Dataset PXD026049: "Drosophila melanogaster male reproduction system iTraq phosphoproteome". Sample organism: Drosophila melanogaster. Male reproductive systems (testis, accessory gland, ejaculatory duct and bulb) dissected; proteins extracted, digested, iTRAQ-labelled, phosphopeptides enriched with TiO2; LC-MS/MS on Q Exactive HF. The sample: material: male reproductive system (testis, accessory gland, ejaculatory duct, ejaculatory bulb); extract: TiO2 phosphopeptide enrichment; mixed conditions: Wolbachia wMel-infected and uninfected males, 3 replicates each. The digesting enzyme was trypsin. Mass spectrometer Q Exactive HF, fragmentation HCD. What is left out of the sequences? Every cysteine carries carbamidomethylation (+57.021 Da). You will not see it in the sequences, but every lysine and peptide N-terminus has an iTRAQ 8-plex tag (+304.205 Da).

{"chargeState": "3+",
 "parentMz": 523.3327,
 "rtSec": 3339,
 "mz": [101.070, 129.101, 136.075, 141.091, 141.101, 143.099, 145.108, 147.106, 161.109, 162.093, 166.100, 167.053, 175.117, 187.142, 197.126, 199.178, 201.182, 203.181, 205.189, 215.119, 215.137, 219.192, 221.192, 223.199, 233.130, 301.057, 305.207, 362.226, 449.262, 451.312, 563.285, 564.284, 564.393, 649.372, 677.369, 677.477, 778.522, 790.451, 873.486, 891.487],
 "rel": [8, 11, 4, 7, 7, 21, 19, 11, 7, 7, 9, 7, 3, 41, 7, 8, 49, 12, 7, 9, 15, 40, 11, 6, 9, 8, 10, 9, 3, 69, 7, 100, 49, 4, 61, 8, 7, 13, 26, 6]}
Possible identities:
* GSDLITIIK (confidence 0.99)
Modifications: only the fixed ones
Elemental formula: C57[13C]14H126N16[15N]2O20
Monoisotopic mass: 1566.9806 Da
Matched intensity: 60%
Bonds covered: 8 of 8
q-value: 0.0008
Protein: Ejaculatory bulb-specific protein 1 (Ebp, Q9U6L5)
Species: Drosophila melanogaster
Residues whose order the peaks leave open: none
Annotated peaks: 187.142 internal IT-CO; 197.126 internal IT-H2O; 215.137 internal IT; 305.207 intact tag; 362.226 b1; 449.262 b2; 451.312 y1; 564.284 b3; 564.393 y2; 649.372 a4; 677.369 b4; 677.477 y3; 778.522 y4; 790.451 b5; 873.486 b6-H2O; 891.487 b6